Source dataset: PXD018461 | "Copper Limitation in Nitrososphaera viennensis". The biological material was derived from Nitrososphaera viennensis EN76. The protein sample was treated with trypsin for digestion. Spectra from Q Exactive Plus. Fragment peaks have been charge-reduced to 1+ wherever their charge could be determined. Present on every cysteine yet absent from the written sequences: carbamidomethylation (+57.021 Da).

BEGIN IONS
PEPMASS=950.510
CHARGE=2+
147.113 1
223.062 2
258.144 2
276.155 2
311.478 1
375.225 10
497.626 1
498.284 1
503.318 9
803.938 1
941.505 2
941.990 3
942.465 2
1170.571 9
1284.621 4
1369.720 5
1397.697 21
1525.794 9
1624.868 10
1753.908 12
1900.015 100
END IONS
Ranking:
#1 AENGSLRVDLDNIKVEK - probable
Formula: C80H138N24O29
Explained intensity: 95%
Protein: Archaeal thermosome (ths5, A0A060HJE7)
Protein's organism: Nitrososphaera viennensis
Measured neutral mass: 1899.005 Da
Order taken from the database: A1-D9, L10-D11
Assigned peaks: 147.11 is y1; 258.14 is y2-H2O; 276.16 is y2; 375.23 is y3; 503.32 is y4; 803.94 is b15-H2O++; 941.51 is parent-H2O++; 941.99 is parent-NH3++; 942.47 is b9; 1170.57 is b11; 1284.62 is b12; 1397.70 is b13; 1525.79 is b14; 1624.87 is b15; 1753.91 is b16; 1900.02 is parent